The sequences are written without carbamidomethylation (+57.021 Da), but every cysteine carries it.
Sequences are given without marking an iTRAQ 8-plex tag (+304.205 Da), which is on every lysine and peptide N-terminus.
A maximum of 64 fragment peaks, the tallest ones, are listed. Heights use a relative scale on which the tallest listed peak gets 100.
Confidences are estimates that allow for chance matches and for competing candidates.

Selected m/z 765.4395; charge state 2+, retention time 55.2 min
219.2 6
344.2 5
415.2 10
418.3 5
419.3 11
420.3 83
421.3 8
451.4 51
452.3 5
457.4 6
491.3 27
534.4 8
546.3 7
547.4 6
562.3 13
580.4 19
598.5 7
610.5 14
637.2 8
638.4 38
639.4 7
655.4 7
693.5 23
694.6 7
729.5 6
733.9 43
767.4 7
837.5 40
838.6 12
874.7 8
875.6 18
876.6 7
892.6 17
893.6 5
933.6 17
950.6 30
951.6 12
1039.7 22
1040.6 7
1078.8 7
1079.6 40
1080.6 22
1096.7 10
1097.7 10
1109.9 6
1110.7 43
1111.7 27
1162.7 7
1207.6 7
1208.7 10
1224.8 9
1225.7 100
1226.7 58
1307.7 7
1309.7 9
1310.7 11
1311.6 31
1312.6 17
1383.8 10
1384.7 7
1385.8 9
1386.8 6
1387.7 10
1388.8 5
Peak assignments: {"451.4": "y1 +K", "580.4": "y2 +E", "693.5": "y3 +L", "892.6": "y5 +QA", "1039.7": "y6 +F", "1110.7": "y7 +A", "420.3": "b1 +D", "491.3": "b2 +A", "638.4": "b3 +F", "837.5": "b5 +QA", "950.6": "b6 +L", "1079.6": "b7 +E", "562.3": "y2-H2O", "875.6": "y5-NH3", "933.6": "b6-NH3", "610.5": "a3", "421.3": "b1 isotope", "452.3": "y1 isotope", "639.4": "b3 isotope", "694.6": "y3 isotope", "838.6": "b5 isotope", "876.6": "y5-NH3 isotope", "893.6": "y5 isotope", "951.6": "b6 isotope", "1040.6": "y6 isotope", "1080.6": "b7 isotope", "1111.7": "y7 isotope"}
Possible identities:
1. DAFQALEK	very high, 99%
Mods: only the fixed ones | Elemental formula: C55[13C]14H112N16[15N]2O20 | Mass error: -4.3 ppm | Residues whose order the peaks leave open: Q4-A5

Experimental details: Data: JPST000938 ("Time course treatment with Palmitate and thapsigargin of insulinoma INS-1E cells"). The sample was obtained from Rattus rattus. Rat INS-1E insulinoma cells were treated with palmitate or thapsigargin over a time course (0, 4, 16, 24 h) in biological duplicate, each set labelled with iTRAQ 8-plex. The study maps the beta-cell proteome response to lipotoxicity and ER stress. Sample conditions: material: INS-1E insulinoma cells; strain: INS-1E. The proteins were cleaved with trypsin. Mass spectrometer LTQ Orbitrap Velos, fragmentation CID. Fragments were measured at unit resolution, so match them within 0.5 m/z.